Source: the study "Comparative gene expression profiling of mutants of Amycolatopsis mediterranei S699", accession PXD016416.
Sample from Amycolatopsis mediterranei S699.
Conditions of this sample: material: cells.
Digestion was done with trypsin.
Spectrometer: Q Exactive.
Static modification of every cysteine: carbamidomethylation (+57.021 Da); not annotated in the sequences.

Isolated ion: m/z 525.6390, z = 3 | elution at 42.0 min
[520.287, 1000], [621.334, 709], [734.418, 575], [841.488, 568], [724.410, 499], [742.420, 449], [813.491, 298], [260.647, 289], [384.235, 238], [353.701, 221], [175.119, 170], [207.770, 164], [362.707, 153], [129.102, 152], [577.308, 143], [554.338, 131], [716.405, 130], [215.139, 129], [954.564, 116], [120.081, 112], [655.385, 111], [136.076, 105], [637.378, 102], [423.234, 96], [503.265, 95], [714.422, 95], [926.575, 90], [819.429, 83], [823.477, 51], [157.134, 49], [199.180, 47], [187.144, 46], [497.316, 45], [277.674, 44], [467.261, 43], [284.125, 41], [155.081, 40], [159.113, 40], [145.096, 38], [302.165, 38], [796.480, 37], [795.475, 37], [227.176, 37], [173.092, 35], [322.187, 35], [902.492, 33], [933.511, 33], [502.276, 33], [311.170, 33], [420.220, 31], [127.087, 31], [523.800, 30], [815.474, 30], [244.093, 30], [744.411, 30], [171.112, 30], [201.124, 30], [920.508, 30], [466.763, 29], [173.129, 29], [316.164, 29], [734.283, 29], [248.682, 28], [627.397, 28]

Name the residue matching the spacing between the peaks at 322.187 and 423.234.
Delta = 101.047; match: threonine (T) (residue mass 101.048).

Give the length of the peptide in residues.
Peptide length = 14 residues.

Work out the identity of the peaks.
  175.119 y1 +R
  322.187 y2 +F
  423.234 y3 +T
  520.287 y4 +P
  260.647 y4^2+
  621.334 y5 +T
  311.170 y5^2+
  734.418 y6 +L
  920.508 y8 +SV
  384.235 b3 +RVQ
  497.316 b4 +I
  554.338 b5 +G
  277.674 b5^2+
  655.385 b6 +T
  742.420 b7 +S
  841.488 b8 +V
  954.564 b9 +L
  502.276 y4-18
  503.265 y4-17
  302.165 y5-18^2+
  716.405 y6-18
  815.474 y7-18
  120.081 b2-17^2+
  637.378 b6-18
  724.410 b7-18
  362.707 b7-18^2+
  823.477 b8-18
  714.422 a7
  813.491 a8
  926.575 a9
  171.112 internal IG
  187.144 internal LT-28
  215.139 internal LT

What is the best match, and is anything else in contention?
RVQIGTSVLTPTFR (prob. 99%)

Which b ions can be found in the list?
b3, b4, b5, b6, b7, b8 and b9.

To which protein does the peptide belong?
F420-dependent glucose-6-phosphate dehydrogenase (fgd, A0A9R0NWI9), residues 65 to 78.

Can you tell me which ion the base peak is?
The peak at m/z 520.287 belongs to y4, i.e. the last 4 residues (PTFR), charge 1+.

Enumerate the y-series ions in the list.
y1, y2, y3, y4, y5, y6 and y8.